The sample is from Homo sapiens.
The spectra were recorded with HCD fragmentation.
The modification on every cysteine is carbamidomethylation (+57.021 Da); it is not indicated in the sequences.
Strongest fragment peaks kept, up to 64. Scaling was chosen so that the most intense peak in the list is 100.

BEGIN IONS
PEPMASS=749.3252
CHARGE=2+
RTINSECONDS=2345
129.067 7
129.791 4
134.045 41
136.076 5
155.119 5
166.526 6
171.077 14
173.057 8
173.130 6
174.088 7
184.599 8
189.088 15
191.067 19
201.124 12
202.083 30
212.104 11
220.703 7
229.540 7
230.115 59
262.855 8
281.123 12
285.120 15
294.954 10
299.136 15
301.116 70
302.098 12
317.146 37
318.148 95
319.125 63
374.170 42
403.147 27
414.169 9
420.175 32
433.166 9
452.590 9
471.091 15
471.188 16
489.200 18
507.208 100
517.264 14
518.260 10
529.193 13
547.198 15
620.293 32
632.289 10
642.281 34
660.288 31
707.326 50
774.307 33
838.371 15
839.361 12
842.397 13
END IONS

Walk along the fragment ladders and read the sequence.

The uncharged mass of the precursor at m/z 749.3252 (2+) is 1496.636 Da.

y series (read from the C-terminus; start 19.018, water plus a proton):
y1 134.045: +115.027 = D
y2 191.067: +57.022 = G
y3 319.125: +128.058 = Q
y4 420.175: +101.050 = T
y5 507.208: +87.033 = S
y6 620.293: +113.085 = L/I
y7 707.326: +87.033 = S
y8 838.371: +131.045 = M
Last y -> MH+ (whole peptide): 659.27 = a stretch of undetermined residues

The b ions, taken from the N-terminus, build up from a proton (1.007):
b2 202.083: +201.076 = a gap consistent with N + S
b 547.198: +345.115 = a stretch of undetermined residues
b 660.288: +113.090 = L/I

So far the sequence reads [201.076 Da][345.115 Da]LMSLSTQGD, with masses in place of the unread parts. L is written for L/I.

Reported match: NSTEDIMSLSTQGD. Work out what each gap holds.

201.076 = NS (calculated 201.075)
345.115 = TED (calculated 345.117)
The whole peptide comes to 1496.630 Da, against 1496.636 measured.

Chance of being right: 99%
Interpreted peaks: 134.045 y(1)+; 191.067 y(2)+; 319.125 y(3)+; 420.175 y(4)+; 507.208 y(5)+; 620.293 y(6)+; 707.326 y(7)+; 838.371 y(8)+; 202.083 b(2)+; 547.198 b(5)+; 660.288 b(6)+; 173.057 y(2)-H2O+; 301.116 y(3)-H2O+; 302.098 y(3)-NH3+; 403.147 y(4)-NH3+; 489.200 y(5)-H2O+; 285.120 b(3)-H2O+; 414.169 b(4)-H2O+; 529.193 b(5)-H2O+; 642.281 b(6)-H2O+; 774.307 b(7)-NH3+; 174.088 a(2)+; 632.289 a(6)+; 171.077 int ST-H2O; 173.130 int SL-CO; 189.088 int ST; 201.124 int SL; 212.104 int TQ-H2O; 230.115 int TQ; 299.136 int STQ-H2O; 317.146 int STQ; 374.170 int STQG